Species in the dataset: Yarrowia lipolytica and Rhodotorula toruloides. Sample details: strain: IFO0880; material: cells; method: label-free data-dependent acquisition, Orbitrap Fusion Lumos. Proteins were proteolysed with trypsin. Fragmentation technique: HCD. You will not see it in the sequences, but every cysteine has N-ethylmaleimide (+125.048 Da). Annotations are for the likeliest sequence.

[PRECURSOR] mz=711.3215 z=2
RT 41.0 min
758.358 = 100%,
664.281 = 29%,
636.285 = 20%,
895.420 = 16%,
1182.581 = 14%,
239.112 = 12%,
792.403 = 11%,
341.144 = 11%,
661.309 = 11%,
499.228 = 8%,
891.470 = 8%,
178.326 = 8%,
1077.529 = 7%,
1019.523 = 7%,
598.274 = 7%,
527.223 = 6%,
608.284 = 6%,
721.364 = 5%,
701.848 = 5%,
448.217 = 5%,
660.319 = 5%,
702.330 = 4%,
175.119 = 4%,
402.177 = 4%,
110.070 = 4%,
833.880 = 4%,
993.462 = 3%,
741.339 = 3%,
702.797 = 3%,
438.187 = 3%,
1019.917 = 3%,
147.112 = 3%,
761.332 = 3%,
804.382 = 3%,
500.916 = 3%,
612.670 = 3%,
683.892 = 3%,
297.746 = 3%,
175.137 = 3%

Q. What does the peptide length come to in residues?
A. Residue count: 12.

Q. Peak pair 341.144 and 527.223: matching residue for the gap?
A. Gap: 186.079 | Match: tryptophan (W) | Residue mass: 186.079

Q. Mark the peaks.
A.
  175.12 y1
  661.31 y6
  758.36 y7
  895.42 y8
  448.22 y8(2+)
  598.27 y10(2+)
  341.14 b3
  527.22 b4
  664.28 b5
  761.33 b6
  741.34 y7-17
  499.23 a4
  636.29 a5
  702.80 p-17(2+)
  438.19 internal NWH
  110.07 imm H

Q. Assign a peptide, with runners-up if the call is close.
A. PENWHPPSGMNR
Certainty: 0.99

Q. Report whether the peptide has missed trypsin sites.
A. No site was missed.

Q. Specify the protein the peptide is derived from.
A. Branchpoint-bridging protein (FGENESH: predicted gene_3.493, A0A0K3CG57, Rhodotorula toruloides), residues 515 to 526; it is shared, with other genes numbering 3.

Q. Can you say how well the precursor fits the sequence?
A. Expected m/z 711.3226; deviation -1.5 ppm.

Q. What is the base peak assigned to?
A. The peak at m/z 758.358 is the ion y7, which here means the last 7 residues (PPSGMNR), charge 1+.